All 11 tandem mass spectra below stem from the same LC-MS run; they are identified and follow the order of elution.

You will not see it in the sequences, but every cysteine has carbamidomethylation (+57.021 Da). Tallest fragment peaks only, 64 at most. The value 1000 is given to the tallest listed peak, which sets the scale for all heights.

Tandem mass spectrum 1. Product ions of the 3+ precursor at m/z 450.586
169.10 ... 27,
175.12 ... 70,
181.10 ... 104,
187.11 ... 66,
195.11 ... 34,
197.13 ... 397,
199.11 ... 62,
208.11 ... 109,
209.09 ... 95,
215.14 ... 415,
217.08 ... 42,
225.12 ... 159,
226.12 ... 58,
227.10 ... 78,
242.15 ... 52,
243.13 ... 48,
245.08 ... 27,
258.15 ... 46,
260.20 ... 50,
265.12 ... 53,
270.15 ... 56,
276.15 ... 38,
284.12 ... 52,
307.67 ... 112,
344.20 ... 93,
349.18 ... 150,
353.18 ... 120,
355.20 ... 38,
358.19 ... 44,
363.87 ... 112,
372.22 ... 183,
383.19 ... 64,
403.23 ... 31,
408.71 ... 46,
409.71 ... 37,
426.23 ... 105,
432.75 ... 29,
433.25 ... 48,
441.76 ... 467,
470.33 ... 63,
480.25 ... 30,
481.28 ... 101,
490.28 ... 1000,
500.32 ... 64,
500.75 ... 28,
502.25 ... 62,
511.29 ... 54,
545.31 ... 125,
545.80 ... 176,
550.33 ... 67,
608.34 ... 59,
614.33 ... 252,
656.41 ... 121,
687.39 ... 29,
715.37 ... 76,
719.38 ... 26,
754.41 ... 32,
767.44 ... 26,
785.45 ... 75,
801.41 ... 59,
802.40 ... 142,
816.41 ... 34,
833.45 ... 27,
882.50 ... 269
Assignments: y3 +PQK = 372.22, y4 +K = 500.32, y6 +GV = 656.41, y7 +E = 785.45, y8 +P = 882.50, y8^2 = 441.76, y9^2 +P = 490.28, b2 +EI = 243.13, y2-17 = 258.15, y3-17 = 355.20, y4-17^2 = 242.15, y7-18 = 767.44, y8-18^2 = 432.75, y8-17^2 = 433.25, y9-18^2 = 481.28, y10-18^2 = 545.31, y10-17^2 = 545.80, b2-18 = 225.12, b3-18 = 353.18, a2 = 215.14, int PP = 195.11, int PE-28 = 199.11, int PE-18 = 209.09, int QP = 226.12, int PE = 227.10, int PEG = 284.12, int PEGV = 383.19, int PPEGV = 480.25, int PEGVK = 511.29, int PPEGVK = 608.34
Candidate sequences: {"EIQPPEGVKPQK": "99%"}
Formula: C60H100N16O19 | Monoisotopic mass: 1348.7351 Da | Species: Aquifex aeolicus

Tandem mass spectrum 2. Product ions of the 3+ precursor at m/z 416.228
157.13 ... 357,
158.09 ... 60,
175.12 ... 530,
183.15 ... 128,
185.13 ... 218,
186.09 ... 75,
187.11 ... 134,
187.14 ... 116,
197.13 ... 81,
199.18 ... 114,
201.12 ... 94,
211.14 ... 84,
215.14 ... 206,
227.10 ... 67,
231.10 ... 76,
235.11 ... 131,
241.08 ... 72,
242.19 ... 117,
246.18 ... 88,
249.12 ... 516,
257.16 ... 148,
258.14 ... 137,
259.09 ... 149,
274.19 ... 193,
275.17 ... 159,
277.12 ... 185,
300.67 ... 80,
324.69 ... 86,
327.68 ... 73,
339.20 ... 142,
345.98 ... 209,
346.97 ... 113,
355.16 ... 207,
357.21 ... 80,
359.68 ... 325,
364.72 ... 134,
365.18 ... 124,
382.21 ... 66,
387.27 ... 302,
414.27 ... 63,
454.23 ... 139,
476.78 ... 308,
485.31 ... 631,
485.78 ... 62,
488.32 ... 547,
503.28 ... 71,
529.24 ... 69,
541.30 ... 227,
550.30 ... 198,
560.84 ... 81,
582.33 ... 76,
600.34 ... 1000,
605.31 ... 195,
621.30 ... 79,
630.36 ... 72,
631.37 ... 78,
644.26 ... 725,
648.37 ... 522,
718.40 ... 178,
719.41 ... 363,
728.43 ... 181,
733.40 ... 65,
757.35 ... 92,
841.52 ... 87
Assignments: y2 +VK = 246.18, y4 +EQ = 503.28, y5 +P = 600.34, y5^2 = 300.67, y6 +K = 728.43, y6^2 = 364.72, y7 +L = 841.52, y8^2 +E = 485.78, y9^2 +E = 550.30, b2 +FE = 277.12, y5-18 = 582.33, y8-18^2 = 476.78, y9-18^2 = 541.30, a2 = 249.12, int PEQ = 355.16, int PEQV = 454.23
Candidate sequences: {"FEELKPEQVK": "99%"}
Formula: C57H91N13O18 | Monoisotopic mass: 1245.6605 Da | Species: Aquifex aeolicus

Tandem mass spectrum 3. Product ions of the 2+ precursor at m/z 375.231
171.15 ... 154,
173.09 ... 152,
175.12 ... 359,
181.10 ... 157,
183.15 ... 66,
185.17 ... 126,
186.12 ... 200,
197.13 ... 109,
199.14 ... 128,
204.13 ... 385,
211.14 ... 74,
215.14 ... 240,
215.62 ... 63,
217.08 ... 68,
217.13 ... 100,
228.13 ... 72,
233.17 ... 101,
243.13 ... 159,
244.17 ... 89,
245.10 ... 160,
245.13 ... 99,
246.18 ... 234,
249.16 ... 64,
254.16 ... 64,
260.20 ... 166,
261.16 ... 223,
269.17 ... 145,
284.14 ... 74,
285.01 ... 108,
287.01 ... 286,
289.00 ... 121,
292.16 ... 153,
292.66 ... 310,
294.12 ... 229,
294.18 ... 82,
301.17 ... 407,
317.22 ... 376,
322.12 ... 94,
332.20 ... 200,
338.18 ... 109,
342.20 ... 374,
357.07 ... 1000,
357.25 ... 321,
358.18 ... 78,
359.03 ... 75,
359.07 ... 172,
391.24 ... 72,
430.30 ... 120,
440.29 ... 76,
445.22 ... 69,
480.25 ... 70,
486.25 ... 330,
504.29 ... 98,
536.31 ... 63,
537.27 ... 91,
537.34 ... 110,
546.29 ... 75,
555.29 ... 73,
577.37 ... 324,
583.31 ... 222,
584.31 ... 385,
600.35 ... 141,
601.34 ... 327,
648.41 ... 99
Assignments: y2 +VK = 246.18, y3 +A = 317.22, y4 +L = 430.30, y5 +F = 577.37, y6 +A = 648.41, b2 +TA = 173.09, b5 +FLA = 504.29
Candidate sequences: {"TAFLAVK": "90%"}
Formula: C36H60N8O9 | Monoisotopic mass: 748.4483 Da | Species: Aquifex aeolicus

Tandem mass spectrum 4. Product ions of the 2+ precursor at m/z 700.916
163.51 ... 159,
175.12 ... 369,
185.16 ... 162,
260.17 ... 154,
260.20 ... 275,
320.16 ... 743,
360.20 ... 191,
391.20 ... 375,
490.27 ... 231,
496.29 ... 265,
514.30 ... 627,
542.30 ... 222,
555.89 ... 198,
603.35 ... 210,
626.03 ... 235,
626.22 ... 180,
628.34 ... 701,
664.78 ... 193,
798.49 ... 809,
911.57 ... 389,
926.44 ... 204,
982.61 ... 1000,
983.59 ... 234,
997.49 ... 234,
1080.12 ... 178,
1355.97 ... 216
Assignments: y5 = 514.30, y8 +VGK = 798.49, y9 +I = 911.57, y10 +A = 982.61, b3 +VGY = 320.16, b5 +VA = 490.27, b6 +I = 603.35
Candidate sequences: {"VGYVAIVGKPNVGK": "90%"}
Formula: C65H109N17O17 | Monoisotopic mass: 1399.8187 Da | Species: Aquifex aeolicus

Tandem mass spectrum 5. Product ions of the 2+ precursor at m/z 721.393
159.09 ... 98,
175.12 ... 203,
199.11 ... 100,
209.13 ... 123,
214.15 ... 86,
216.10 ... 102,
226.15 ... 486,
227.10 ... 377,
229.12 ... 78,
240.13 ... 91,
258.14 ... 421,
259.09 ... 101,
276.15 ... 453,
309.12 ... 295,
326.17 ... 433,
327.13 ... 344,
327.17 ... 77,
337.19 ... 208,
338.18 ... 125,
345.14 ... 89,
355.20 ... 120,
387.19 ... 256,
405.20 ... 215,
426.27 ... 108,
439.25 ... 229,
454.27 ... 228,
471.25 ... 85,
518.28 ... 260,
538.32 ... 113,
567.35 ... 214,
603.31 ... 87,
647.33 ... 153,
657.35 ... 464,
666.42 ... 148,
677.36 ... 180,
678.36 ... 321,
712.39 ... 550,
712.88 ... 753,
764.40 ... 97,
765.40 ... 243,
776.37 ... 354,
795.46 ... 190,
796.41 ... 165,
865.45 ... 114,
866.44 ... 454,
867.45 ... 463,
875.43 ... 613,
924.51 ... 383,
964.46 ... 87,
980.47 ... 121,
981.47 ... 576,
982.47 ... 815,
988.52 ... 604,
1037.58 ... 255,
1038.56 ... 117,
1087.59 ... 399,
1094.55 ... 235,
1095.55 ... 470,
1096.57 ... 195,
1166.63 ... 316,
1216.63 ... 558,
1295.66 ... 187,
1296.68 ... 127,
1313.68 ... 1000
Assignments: y2 +EK = 276.15, y3 +E = 405.20, y4 +I = 518.28, y5 +E = 647.33, y6 +E = 776.37, y7 +V = 875.43, y8 +I = 988.52, y9 +V = 1087.59, y10 +E = 1216.63, y11 +P = 1313.68, y11^2 = 657.35, b2 +KP = 226.15, b3 +E = 355.20, b4 +V = 454.27, b5 +I = 567.35, b6 +V = 666.42, b7 +E = 795.46, b8 +E = 924.51, b9 +I = 1037.58, b10 +E = 1166.63, b11 +E = 1295.66, y2-18 = 258.14, y3-18 = 387.19, b2-17 = 209.13, b3-18 = 337.19, a4 = 426.27, p-18^2 = 712.39, p-17^2 = 712.88, int PE-28 = 199.11, int PE = 227.10, int EV = 229.12, int EE = 259.09, int PEV = 326.17, int PEVI = 439.25, int IVEE = 471.25, int PEVIV = 538.32
Candidate sequences: {"KPEVIVEEIEEK": "99%"}
Formula: C64H108N14O23 | Monoisotopic mass: 1440.7712 Da | Species: Aquifex aeolicus

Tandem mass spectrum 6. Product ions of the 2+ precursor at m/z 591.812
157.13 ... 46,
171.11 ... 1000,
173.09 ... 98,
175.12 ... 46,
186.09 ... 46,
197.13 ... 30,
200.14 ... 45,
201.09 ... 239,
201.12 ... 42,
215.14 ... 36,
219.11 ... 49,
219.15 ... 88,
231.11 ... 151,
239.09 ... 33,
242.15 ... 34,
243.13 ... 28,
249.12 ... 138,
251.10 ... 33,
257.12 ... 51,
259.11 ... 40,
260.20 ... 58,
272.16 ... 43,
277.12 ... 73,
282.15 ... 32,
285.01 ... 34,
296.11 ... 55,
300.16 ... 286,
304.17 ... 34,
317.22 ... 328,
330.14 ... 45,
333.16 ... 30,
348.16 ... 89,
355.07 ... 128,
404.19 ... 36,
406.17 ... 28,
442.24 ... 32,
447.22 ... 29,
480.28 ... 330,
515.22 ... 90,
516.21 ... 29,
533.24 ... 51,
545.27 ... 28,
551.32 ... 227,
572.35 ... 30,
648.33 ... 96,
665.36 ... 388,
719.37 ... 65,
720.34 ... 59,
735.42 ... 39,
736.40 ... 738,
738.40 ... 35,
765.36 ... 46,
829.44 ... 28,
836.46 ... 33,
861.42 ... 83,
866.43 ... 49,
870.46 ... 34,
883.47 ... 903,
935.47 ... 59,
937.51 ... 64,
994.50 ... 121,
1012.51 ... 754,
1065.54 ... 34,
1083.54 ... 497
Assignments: y2 +LK = 260.20, y3 +G = 317.22, y4 +Y = 480.28, y5 +A = 551.32, y6 +N = 665.36, y7 +A = 736.40, y8 +F = 883.47, y8^2 = 442.24, y9 +E = 1012.51, y10 +A = 1083.54, b2 +VA = 171.11, b3 +E = 300.16, b4 +F = 447.22, y6-17 = 648.33, y7-17 = 719.37, y9-18 = 994.50, y10-18 = 1065.54, b3-18 = 282.15, a3 = 272.16, int AE-28 = 173.09, int AN = 186.09, int AE = 201.09, int FA = 219.11, int EF-28 = 249.12, int ANA = 257.12, int EF-18 = 259.11, int EF = 277.12, int AEF-18 = 330.14, int FAN = 333.16, int AEF = 348.16, int FANA = 404.19, int NAYG = 406.17
Candidate sequences: {"VAEFANAYGLK": "99%"}
Formula: C55H83N13O16 | Monoisotopic mass: 1181.6081 Da | Species: Aquifex aeolicus

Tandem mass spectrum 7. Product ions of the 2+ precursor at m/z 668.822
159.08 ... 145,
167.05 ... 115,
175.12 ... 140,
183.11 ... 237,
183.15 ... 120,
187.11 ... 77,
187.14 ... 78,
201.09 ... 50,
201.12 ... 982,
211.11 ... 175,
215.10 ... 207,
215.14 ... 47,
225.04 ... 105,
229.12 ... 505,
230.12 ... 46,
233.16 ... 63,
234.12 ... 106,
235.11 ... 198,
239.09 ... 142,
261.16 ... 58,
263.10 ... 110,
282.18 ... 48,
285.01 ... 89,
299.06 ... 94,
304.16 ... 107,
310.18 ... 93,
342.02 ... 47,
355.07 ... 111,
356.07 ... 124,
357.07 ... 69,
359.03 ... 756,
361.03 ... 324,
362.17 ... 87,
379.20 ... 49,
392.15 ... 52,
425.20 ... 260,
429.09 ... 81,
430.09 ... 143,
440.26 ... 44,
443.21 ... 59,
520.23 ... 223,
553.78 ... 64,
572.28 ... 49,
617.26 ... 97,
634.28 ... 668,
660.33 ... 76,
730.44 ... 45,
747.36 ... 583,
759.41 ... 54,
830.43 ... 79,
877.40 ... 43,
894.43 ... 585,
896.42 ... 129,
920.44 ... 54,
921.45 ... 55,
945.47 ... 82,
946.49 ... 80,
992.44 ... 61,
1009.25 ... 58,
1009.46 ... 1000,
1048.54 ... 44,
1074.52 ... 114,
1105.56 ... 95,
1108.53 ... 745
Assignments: y1 +R = 175.12, y2 +E = 304.16, y4 +SE = 520.23, y5 +N = 634.28, y6 +L = 747.36, y7 +F = 894.43, y8 +D = 1009.46, y9 +V = 1108.53, b2 +EV = 229.12, b4 +VD = 443.21, y5-17 = 617.26, y7-17 = 877.40, y8-17 = 992.44, b2-18 = 211.11, b3-18 = 310.18, b4-18 = 425.20, a2 = 201.12, int VD-28 = 187.11, int VD = 215.10, int FL-28 = 233.16, int DF-28 = 235.11, int FL = 261.16, int DF = 263.10, int VDF = 362.17
Candidate sequences: {"EVVDFLNSEER": "99%"}
Formula: C57H89N15O22 | Monoisotopic mass: 1335.6307 Da | Species: Aquifex aeolicus

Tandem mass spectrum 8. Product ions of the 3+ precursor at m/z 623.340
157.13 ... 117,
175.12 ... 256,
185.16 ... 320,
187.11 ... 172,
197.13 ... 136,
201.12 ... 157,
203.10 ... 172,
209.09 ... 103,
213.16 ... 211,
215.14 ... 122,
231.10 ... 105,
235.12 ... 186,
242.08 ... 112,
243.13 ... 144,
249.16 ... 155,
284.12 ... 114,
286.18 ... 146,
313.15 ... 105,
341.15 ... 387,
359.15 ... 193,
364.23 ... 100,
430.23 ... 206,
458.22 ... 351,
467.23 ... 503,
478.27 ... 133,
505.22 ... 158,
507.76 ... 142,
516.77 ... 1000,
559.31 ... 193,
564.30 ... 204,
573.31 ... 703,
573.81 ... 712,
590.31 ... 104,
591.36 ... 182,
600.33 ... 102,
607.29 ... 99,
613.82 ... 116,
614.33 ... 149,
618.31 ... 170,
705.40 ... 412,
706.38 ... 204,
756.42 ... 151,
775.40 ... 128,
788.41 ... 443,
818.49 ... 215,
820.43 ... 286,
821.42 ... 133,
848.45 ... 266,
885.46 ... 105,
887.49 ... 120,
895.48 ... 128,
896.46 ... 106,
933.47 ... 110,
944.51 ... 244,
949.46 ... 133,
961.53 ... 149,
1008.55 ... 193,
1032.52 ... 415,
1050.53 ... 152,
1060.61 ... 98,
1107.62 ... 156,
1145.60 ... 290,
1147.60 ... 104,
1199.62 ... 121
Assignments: y4 = 478.27, y6 +DI = 706.38, y7 +N = 820.43, y8 +E = 949.46, y9 +T = 1050.53, y16^2 = 821.42, b3 +IIH = 364.23, b6 +GAV = 591.36, b8 +GG = 705.40, b9 +I = 818.49, y2-17 = 201.12, y7-64 = 756.42, y8-64 = 885.46, y9-18 = 1032.52, b12-17 = 1145.60, b12-17^2 = 573.31, int ITEN = 458.22, b12-17^2+i = 573.81
Candidate sequences: {"IIHGAVGGITENDIM(+15.99)LAK": "90%"}
Formula: C81H138N22O26S | Monoisotopic mass: 1866.9873 Da | Species: Aquifex aeolicus

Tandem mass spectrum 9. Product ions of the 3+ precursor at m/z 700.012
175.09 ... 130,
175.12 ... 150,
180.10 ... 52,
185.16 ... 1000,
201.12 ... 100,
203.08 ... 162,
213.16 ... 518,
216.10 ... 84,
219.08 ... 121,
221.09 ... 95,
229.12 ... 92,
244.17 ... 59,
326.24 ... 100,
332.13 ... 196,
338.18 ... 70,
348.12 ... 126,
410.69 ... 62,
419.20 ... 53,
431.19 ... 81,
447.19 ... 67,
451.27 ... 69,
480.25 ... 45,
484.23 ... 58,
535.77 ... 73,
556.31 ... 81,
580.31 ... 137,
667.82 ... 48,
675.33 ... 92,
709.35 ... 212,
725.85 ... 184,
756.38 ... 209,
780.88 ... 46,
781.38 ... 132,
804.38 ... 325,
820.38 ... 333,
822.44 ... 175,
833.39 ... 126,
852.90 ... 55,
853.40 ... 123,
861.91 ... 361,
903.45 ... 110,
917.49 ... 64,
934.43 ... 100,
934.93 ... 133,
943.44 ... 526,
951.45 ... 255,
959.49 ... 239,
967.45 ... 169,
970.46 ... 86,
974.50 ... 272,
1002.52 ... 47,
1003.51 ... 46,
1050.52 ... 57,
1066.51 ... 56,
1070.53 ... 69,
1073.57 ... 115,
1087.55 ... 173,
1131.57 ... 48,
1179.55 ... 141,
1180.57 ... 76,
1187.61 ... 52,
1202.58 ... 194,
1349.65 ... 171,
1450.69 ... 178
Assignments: y1 +R = 175.12, y2 +Y = 338.18, y3 +L = 451.27, y4 +E = 580.31, y5 +E = 709.35, y6 +L = 822.44, y7 +H = 959.49, y7^2 = 480.25, y8 +Q = 1087.55, y9 +D = 1202.58, y10 +F = 1349.65, y10^2 = 675.33, y11 +T = 1450.69, y11^2 = 725.85, y13^2 +SQ = 833.39, y14^2 +G = 861.91, y15^2 +Y = 943.44, b2 +LV = 213.16, y8-17 = 1070.53, y8-17^2 = 535.77, y12-18^2 = 780.88, y12-17^2 = 781.38, y14-18^2 = 852.90, y14-17^2 = 853.40, y15-18^2 = 934.43, y15-17^2 = 934.93, a2 = 185.16, int SQ = 216.10, int YG = 221.09
Candidate sequences: {"LVYGSQTFDQHLEELYR": "99%"}
Formula: C95H140N24O30 | Monoisotopic mass: 2097.0167 Da | Species: Aquifex aeolicus
Apparently also in the isolation window: AMEVFPM(+15.99)WAGSR (2+, m/z 699.32): b2 = 203.08, b3 = 332.13, b4 = 431.19, y7 = 820.38, y8 = 967.45, y9 = 1066.51

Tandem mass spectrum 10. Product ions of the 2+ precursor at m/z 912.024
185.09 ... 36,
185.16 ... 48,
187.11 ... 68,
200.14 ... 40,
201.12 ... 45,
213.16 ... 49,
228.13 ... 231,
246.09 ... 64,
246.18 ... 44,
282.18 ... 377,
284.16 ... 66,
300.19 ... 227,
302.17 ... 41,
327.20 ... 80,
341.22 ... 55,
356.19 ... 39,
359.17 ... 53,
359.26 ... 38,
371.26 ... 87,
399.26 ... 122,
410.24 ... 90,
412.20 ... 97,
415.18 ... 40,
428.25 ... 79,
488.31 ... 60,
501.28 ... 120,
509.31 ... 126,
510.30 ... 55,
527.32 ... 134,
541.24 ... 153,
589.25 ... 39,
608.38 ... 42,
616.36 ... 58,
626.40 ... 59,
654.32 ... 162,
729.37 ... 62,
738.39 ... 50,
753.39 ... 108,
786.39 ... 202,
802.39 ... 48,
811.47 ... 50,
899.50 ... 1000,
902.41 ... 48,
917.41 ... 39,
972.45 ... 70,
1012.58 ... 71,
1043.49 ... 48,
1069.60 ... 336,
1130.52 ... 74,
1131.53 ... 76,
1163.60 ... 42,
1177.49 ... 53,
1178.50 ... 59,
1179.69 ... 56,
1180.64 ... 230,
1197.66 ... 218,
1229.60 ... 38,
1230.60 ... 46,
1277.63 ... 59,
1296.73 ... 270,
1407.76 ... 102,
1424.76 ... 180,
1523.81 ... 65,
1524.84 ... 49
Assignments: y2 +VK = 246.18, y3 +I = 359.26, y4 +E = 488.31, y5 +Q = 616.36, y7 +PW = 899.50, y8 +I = 1012.58, y9 +G = 1069.60, y10 +Q = 1197.66, y11 +V = 1296.73, b2 +VS = 187.11, b3 +I = 300.19, b4 +V = 399.26, b5 +Q = 527.32, b8 +VQG = 811.47, y10-17 = 1180.64, y12-17 = 1407.76, b3-18 = 282.18, b5-18 = 509.31, b6-18 = 608.38, a4 = 371.26, int IV-28 = 185.16, int VQ-28 = 200.14, int SI = 201.12, int IV = 213.16, int VQ = 228.13, int VQV = 327.20, int IVQ = 341.22, int QVQ = 356.19, int PWQ = 412.20, int SIVQ = 428.25, int PWQE = 541.24, int PWQEI = 654.32, int PWQEIV = 753.39
Candidate sequences: {"VSIVQVQGIPWQEIVK": "99%"}
Formula: C85H139N21O23 | Monoisotopic mass: 1822.0353 Da | Species: Aquifex aeolicus

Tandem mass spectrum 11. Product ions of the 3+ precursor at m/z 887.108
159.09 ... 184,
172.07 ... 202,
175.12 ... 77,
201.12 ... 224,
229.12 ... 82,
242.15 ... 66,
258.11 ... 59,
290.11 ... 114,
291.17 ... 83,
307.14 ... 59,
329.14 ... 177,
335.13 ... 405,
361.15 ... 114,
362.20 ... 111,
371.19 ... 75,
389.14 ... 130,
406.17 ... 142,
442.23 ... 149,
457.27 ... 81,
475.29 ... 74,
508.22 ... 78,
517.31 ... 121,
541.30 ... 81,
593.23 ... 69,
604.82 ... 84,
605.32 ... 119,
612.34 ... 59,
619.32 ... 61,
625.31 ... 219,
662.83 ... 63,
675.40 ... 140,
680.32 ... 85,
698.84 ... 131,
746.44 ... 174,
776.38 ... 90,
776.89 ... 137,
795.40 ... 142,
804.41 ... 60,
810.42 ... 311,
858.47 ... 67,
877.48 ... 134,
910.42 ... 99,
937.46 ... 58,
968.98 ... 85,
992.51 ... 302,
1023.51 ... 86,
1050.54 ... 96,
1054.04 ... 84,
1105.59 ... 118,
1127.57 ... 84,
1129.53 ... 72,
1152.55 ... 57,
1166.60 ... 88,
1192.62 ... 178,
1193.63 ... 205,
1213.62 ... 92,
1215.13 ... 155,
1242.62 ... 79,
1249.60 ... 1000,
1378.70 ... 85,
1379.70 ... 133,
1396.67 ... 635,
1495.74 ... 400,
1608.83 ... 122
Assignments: y1 +R = 175.12, y4 +KVD = 517.31, y6 +YD = 795.40, y7 +D = 910.42, y8 +I = 1023.51, y9 +E = 1152.55, y10 +P = 1249.60, y10^2 = 625.31, y11 +F = 1396.67, y11^2 = 698.84, y12 +V = 1495.74, y13 +I = 1608.83, y16^2 +AEQ = 968.98, y18^2 +GI = 1054.04, y19^2 +F = 1127.57, b2 +GN = 172.07, b3 +Y = 335.13, b4 +A = 406.17, b4-17 = 389.14, b6-17 = 593.23, a3 = 307.14, int QI = 242.15, int EQ = 258.11, int AEQ = 329.14, int EQI = 371.19, int IAEQ = 442.23
Candidate sequences: {"GNYAFGIAEQIVFPEIDYDKVDR": "99%"}
Formula: C122H179N29O38 | Monoisotopic mass: 2658.2966 Da | Species: Aquifex aeolicus
Apparently also in the isolation window: EVPPELQDKEIWSIDMASLLAGSK (3+, m/z 886.12): b2 = 229.12, y3 = 291.17, y4 = 362.20, y5 = 475.29, y7 = 675.40, y8 = 746.44, y9 = 877.48, y10 = 992.51, y11 = 1105.59, y12 = 1192.62, y13 = 1378.70

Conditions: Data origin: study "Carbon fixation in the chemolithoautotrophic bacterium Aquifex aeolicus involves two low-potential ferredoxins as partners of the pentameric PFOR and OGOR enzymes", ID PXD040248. Sample origin: Aquifex aeolicus. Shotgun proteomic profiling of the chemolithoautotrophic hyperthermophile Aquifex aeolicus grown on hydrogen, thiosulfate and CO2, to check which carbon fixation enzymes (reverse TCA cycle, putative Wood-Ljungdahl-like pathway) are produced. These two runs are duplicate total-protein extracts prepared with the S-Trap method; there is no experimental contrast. Cells lysed, total soluble and membrane proteins solubilised in 5% SDS, trypsin digested on S-Trap micro columns; nano-LC C18 (EASY-spray) on Q Exactive Plus, top-10 data-dependent acquisition, Proteome Discoverer/Sequest search. Proteins were cut into peptides with trypsin. Precursor fragmentation: HCD.